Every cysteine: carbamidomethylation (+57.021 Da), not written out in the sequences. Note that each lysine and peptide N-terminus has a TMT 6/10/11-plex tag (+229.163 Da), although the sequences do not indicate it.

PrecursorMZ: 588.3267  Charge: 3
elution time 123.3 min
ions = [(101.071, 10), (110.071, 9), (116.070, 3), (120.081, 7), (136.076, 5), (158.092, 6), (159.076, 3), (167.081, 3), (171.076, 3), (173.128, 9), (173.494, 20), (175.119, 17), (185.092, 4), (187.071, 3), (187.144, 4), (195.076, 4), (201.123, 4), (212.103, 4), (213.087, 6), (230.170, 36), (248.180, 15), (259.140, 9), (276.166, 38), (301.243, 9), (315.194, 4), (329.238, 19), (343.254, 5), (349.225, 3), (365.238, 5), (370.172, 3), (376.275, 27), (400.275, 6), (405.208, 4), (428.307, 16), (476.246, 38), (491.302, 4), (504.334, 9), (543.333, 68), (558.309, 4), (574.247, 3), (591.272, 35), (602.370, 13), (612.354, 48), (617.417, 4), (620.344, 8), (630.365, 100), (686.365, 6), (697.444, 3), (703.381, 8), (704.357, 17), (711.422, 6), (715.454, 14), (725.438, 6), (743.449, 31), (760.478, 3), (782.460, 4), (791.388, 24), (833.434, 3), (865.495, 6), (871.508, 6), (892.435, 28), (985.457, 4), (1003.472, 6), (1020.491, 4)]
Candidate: GLPDVATIM(ox)EDK
Confidence: probable
Explained intensity: 18%; Bond coverage: 7 of 11; Residues whose order the peaks leave open: G1-L2, P3-D4, T7-M9
What each peak is:
230.17 → intact tag
376.28 → y1
400.28 → b2
491.30 → y2
612.35 → b4
620.34 → y3
703.38 → y4-64
711.42 → b5
782.46 → b6
865.50 → b7-18
Likely co-fragmented peptide: VVDSLQTSLDAETR [z=3] - y1 175.12, y2 276.17, y3 405.21, b2 428.31, y4 476.25, b3 543.33, y5 591.27, b4 630.37, y6 704.36, b5 743.45, y7 791.39, b6 871.51, y8 892.44, y9 1020.49

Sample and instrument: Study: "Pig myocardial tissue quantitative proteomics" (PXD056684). The biological source of the sample is Sus scrofa domesticus. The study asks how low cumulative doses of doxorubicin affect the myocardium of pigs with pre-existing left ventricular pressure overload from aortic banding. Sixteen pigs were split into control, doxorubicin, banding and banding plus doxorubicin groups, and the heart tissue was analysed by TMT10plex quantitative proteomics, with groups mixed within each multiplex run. Sample conditions: strain: Large White; material: myocardial tissue. Proteins were digested with trypsin. These are HCD spectra acquired on Orbitrap Fusion.